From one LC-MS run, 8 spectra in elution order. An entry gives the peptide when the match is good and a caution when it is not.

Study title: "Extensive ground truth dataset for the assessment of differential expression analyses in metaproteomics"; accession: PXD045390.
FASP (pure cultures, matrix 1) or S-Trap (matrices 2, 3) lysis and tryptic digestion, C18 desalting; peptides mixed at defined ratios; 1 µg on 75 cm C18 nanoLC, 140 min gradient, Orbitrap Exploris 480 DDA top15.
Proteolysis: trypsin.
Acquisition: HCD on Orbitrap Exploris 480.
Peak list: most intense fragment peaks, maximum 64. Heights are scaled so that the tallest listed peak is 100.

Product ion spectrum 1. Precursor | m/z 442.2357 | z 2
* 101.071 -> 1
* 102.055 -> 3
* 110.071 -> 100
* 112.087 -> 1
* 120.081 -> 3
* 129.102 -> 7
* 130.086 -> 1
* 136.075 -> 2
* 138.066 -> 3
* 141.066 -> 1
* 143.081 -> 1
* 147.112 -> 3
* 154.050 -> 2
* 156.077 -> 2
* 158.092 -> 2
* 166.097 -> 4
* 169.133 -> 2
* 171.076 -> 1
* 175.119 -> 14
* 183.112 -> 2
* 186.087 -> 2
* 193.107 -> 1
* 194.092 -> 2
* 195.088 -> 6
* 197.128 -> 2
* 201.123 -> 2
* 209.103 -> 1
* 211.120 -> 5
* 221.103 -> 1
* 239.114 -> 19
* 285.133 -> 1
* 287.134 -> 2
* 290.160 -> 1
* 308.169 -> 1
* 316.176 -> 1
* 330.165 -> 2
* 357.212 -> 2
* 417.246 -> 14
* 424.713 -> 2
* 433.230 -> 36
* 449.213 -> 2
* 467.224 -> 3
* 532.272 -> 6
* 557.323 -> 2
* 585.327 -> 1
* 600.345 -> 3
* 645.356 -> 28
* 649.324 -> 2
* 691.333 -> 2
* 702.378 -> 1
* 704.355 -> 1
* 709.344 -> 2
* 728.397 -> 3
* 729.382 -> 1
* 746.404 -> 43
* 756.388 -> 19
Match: HTLDIER (99%)
Calculated monoisotopic mass: 882.4559 Da
Mass error: +1.0 ppm
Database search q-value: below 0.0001
Marked peaks:
110.071 H immonium
746.404 y_6
433.230 prec-H2O^2
645.356 y_5
239.114 b_2
175.119 y_1
417.246 y_3
532.272 y_4
211.120 a_2
467.224 b_4
728.397 y_6-H2O
102.055 E immonium
449.213 b_4-H2O
158.092 y_1-NH3
709.344 b_6
330.165 internal TLD
287.134 y_2-NH3
729.382 y_6-NH3
221.103 b_2-H2O
112.087 R-NH3 immonium

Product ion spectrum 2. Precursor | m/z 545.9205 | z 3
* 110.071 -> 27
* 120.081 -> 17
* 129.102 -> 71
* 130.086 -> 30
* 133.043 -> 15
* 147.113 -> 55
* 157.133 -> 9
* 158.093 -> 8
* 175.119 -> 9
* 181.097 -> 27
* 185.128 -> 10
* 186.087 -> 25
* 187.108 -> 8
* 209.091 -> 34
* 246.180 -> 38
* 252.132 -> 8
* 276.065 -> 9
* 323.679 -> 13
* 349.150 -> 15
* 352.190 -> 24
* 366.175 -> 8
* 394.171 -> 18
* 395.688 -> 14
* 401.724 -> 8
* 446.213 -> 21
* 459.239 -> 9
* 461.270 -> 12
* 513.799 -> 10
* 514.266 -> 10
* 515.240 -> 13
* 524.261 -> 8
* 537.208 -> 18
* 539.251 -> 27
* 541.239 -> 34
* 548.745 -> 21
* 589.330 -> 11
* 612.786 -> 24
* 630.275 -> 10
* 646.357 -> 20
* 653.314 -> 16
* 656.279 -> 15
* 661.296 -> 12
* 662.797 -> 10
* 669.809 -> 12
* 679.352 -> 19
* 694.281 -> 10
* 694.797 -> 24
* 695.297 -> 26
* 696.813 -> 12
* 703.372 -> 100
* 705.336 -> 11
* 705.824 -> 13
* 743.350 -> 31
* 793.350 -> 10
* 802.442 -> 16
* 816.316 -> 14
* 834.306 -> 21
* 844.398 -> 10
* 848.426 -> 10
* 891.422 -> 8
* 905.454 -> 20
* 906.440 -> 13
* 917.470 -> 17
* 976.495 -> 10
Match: EPANFC[Carbamidomethyl]DVGGGAGKEK (99%)
Calculated monoisotopic mass: 1634.7359 Da
Mass error: +2.3 ppm
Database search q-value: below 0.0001
Marked peaks:
703.372 y_8
129.102 y_1-H2O
147.113 y_1
541.239 b_5-H2O
209.091 b_2-H2O
130.086 y_1-NH3
539.251 y_11^2
186.087 internal AN
352.190 y_8^2
612.786 y_12^2
834.306 b_7
646.357 y_7
394.171 b_4-H2O
917.470 y_10
120.081 F immonium
802.442 y_9
133.043 C(cam) immonium
323.679 y_7^2
461.270 y_4
661.296 y_13-NH3^2
669.809 y_13^2
696.813 y_14-NH3^2
589.330 y_6
276.065 internal C[Carbamidomethyl]D
459.239 y_10^2
158.093 internal AN-CO
401.724 y_9^2
Likely interfering peptide: M[Oxidation]RPNIDTHDYEVK (3+, m/z 545.26): y_2 246.180, b_4 515.240, y_5 653.314, b_6 743.350, b_7 844.398, y_7 891.422

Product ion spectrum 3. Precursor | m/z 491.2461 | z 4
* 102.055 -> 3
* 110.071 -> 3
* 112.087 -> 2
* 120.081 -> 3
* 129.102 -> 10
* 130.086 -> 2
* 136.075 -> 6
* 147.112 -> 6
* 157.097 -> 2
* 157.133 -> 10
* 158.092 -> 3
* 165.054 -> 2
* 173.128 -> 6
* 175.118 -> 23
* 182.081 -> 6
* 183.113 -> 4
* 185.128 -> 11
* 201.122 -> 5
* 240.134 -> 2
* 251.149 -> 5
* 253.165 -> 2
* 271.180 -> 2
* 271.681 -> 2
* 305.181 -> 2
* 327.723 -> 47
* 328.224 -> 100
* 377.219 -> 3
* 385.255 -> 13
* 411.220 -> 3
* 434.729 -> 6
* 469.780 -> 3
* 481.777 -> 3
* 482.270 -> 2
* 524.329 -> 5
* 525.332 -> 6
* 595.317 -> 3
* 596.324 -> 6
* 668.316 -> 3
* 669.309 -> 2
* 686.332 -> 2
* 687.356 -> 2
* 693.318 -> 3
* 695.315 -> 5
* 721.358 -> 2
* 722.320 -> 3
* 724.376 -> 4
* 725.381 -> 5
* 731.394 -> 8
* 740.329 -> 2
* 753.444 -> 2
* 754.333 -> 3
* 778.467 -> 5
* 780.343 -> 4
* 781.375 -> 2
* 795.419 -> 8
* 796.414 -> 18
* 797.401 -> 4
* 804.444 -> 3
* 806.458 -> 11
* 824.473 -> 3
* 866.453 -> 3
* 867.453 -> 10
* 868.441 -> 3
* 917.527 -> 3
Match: VLRDETEEDAKEIEASK (60%)
Marked peaks:
129.102 y_1-H2O
147.112 y_1
804.444 y_7
595.317 b_5-H2O
102.055 E immonium
112.087 R-NH3 immonium
130.086 y_1-NH3
305.181 y_3

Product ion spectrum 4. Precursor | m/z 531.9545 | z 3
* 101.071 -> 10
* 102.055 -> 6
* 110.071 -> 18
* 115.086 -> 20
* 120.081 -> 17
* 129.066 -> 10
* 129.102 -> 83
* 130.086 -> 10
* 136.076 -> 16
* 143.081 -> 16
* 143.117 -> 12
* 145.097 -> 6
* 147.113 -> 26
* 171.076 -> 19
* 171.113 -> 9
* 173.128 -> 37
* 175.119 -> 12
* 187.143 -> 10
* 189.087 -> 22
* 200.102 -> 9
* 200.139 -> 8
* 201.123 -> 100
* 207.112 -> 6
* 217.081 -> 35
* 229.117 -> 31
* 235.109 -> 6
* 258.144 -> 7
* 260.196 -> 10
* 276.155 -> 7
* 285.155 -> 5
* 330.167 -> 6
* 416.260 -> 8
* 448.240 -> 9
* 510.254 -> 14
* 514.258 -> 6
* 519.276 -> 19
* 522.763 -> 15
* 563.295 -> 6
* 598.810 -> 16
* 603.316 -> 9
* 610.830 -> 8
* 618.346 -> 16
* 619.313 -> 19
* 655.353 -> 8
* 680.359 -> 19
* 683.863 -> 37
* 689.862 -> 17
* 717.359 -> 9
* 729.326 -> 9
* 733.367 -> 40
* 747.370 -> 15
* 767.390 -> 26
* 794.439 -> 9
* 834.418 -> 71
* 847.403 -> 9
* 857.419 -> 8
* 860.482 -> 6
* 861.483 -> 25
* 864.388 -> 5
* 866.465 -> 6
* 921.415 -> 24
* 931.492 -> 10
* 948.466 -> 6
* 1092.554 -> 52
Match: GGLGLAGHHGALATSFK (90%)
Calculated monoisotopic mass: 1592.8423 Da
Mass error: -0.4 ppm
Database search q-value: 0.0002
Marked peaks:
129.102 y_1-H2O
683.863 y_14^2
147.113 y_1
110.071 H immonium
120.081 F immonium
598.810 y_12^2
130.086 y_1-NH3
931.492 y_9
794.439 y_8
655.353 y_13^2
200.139 a_3
563.295 y_11^2
285.155 b_4
Likely interfering peptide: DLTDVATAEK (2+, m/z 531.77): b_2 229.117, y_2 276.155, b_3 330.167, y_4 448.240, y_5 519.276, y_6 618.346, y_7 733.367, y_8 834.418

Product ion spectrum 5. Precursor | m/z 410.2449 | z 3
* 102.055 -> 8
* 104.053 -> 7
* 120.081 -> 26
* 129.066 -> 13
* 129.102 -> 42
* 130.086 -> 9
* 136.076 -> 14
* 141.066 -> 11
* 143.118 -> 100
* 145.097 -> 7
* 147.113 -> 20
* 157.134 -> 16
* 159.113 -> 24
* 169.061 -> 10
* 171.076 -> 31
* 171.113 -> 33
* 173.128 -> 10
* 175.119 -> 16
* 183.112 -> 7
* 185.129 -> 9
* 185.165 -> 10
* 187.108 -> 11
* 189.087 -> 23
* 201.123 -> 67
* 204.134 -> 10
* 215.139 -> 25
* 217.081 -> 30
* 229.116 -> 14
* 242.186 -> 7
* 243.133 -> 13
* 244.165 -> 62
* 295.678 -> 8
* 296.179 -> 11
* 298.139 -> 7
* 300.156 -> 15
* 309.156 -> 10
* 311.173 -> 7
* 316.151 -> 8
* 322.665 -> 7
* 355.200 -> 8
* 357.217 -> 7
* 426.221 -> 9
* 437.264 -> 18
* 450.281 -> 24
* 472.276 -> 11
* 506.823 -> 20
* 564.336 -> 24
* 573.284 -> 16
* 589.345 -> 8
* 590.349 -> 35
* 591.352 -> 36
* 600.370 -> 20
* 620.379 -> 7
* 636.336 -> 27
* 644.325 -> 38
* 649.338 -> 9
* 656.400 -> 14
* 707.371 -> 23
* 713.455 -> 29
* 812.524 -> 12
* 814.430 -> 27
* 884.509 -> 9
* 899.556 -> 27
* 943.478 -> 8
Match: TDLSVLKVEPK (99%)
Calculated monoisotopic mass: 1227.7075 Da
Mass error: +4.4 ppm
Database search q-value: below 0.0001
Marked peaks:
244.165 y_2
129.102 y_1-H2O
217.081 b_2
713.455 y_6
899.556 y_8
450.281 y_8^2
564.336 y_10^2
189.087 a_2
147.113 y_1
600.370 y_5
506.823 y_9^2
812.524 y_7
472.276 y_4
187.108 y_3^2
130.086 y_1-NH3
102.055 E immonium
355.200 y_3-H2O
316.151 internal DLS
298.139 internal DLS-H2O
Likely interfering peptide: AVLEGIAFNHR (3+, m/z 409.56): b_2 171.113, y_1 175.119, y_3 426.221, y_5 644.325, y_7 814.430, y_8 943.478

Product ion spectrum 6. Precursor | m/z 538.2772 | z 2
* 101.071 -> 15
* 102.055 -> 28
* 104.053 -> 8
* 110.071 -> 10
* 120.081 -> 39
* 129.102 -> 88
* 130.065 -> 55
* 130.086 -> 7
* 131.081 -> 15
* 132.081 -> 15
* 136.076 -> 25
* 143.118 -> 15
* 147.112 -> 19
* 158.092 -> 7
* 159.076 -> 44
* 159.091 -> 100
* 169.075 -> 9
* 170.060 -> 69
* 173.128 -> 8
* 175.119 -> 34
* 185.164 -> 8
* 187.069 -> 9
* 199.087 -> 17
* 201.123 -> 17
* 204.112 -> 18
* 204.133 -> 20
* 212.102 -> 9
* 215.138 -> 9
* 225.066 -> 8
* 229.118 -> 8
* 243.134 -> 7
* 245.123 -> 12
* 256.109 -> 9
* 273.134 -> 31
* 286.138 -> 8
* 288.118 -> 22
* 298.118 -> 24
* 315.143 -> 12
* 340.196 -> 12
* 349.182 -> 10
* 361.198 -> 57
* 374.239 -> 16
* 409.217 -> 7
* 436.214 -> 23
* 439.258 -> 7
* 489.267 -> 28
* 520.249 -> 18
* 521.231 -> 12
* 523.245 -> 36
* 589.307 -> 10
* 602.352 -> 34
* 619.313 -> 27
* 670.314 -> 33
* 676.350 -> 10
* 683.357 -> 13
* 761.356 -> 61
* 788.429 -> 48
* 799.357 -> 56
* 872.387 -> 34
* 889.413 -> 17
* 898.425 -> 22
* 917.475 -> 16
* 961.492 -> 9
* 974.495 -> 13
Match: TGEWIDGIGK (50%); alternatively TGEWLDGIGK (50%)
Marked peaks (top candidate):
159.091 W immonium
129.102 y_1-H2O
788.429 y_7
159.076 b_2
602.352 y_6
102.055 E immonium
489.267 y_5
288.118 b_3
204.133 y_2
147.112 y_1
374.239 y_4
917.475 y_8
131.081 a_2
974.495 y_9
286.138 internal IDG
130.086 y_1-NH3
Likely interfering peptide: NWQELIKPNKVEFSSSSR (4+, m/z 538.03): y_1 175.119, y_3 349.182, y_4 436.214, y_5 523.245, y_6 670.314, y_7 799.357, y_8 898.425

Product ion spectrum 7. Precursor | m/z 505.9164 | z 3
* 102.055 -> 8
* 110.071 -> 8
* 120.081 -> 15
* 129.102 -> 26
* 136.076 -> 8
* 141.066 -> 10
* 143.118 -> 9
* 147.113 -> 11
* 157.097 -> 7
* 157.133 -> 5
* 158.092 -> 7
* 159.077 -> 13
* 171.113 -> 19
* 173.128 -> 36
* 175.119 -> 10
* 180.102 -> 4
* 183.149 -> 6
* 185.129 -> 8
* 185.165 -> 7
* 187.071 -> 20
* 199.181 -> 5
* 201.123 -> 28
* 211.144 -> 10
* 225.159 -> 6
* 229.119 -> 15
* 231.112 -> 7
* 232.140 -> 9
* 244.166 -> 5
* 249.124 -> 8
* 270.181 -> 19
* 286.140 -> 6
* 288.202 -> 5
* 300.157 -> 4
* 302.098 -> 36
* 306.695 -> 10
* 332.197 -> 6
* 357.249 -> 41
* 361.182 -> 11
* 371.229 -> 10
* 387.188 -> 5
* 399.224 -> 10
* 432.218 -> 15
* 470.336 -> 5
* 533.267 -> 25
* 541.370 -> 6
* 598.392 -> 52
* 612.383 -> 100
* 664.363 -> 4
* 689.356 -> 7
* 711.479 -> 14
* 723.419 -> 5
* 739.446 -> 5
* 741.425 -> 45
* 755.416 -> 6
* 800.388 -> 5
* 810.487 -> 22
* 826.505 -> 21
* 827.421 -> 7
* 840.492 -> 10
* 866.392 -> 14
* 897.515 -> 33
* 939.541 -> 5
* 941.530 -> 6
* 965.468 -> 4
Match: EFGWHGIGVTAEGR (90%)
Calculated monoisotopic mass: 1514.7266 Da
Mass error: +0.5 ppm
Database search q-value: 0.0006
Marked peaks:
533.267 y_5
120.081 F immonium
432.218 y_4
866.392 b_8-H2O
361.182 y_3
175.119 y_1
232.140 y_2
110.071 H immonium
249.124 a_2
102.055 a_1
689.356 y_7
158.092 y_1-NH3
965.468 b_9-H2O
Likely interfering peptide: LGVEPLNIR (2+, m/z 505.80): b_2 171.113, b_3 270.181, y_2 288.202, b_4 399.224, y_5 612.383, y_6 741.425, y_7 840.492, y_8 897.515

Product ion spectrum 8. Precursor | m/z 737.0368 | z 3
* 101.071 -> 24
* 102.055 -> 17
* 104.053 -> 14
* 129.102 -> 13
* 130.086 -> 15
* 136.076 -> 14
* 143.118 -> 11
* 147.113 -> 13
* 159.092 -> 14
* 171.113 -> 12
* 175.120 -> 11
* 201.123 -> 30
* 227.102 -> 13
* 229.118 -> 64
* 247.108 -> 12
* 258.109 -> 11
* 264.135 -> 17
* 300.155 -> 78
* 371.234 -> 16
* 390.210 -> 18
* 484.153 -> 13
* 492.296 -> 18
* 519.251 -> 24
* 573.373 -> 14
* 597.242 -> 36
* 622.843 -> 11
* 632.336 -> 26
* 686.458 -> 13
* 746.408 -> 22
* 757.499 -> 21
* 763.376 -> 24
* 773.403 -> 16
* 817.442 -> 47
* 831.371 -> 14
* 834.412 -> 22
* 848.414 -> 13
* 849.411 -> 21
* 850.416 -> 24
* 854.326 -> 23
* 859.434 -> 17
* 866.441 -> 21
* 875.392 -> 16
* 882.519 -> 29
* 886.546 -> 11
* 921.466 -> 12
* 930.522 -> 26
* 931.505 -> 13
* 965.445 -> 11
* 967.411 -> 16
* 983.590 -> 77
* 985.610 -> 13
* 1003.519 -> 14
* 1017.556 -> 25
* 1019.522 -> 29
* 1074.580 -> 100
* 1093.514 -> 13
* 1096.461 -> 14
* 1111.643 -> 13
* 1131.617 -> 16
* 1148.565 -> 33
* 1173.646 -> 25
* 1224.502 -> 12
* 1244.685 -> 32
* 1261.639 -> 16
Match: QYSVWGQVIEGMDNVDKIK (90%)
Calculated monoisotopic mass: 2208.0885 Da
Mass error: +0.0 ppm
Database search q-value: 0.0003
Marked peaks:
1148.565 y_10
1019.522 y_9
101.071 a_1
866.441 y_15^2
102.055 E immonium
264.135 a_2
1261.639 y_11
773.403 y_14^2
130.086 y_1-NH3
104.053 M immonium
136.076 Y immonium
159.092 W immonium
129.102 y_1-H2O
147.113 y_1
Likely interfering peptide: M[Oxidation]KDLNAADIEGAMAMIEGSAR (3+, m/z 737.35): y_1 175.120, y_4 390.210, y_5 519.251, y_6 632.336, y_7 763.376, y_8 834.412, b_8 875.392, y_11 1093.514